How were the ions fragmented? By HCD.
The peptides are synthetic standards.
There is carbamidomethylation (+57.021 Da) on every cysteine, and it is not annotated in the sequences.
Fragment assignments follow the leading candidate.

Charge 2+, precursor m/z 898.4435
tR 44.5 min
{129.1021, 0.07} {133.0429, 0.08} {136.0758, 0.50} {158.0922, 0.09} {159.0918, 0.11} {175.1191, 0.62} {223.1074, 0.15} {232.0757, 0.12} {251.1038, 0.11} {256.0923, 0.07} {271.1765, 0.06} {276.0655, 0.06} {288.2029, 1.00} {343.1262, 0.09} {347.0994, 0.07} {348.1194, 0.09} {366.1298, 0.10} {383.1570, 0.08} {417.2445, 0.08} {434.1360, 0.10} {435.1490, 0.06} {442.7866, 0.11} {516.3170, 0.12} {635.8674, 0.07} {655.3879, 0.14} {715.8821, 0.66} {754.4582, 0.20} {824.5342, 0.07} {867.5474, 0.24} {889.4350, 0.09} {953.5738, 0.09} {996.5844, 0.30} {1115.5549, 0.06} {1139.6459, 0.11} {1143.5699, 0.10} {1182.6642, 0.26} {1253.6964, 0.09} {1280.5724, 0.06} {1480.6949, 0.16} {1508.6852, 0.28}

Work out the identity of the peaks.
133.0429 is C(cam) immonium; 136.0758 is Y immonium; 158.0922 is y1-NH3; 159.0918 is W immonium; 175.1191 is y1; 223.1074 is a2; 232.0757 is int. CA; 251.1038 is b2; 271.1765 is y2-NH3; 276.0655 is int. DC; 288.2029 is y2; 347.0994 is int. DCA; 348.1194 is b3-H2O; 366.1298 is b3; 417.2445 is y3; 434.1360 is int. SDCA; 442.7866 is y7++; 516.3170 is y4; 635.8674 is y10++; 655.3879 is y5-NH3; 715.8821 is y11++; 754.4582 is y6-NH3; 867.5474 is y7-NH3; 889.4350 is prec-H2O++; 996.5844 is y8-NH3; 1182.6642 is y9-NH3; 1253.6964 is y10-NH3; 1280.5724 is b10; 1480.6949 is a12; 1508.6852 is b12

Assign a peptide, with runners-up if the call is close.
YSDCAWEIVRVEIR - 0.99

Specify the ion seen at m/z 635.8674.
The peak at m/z 635.8674 is assigned to y10++, which represents the last 10 residues (AWEIVRVEIR), charge 2+.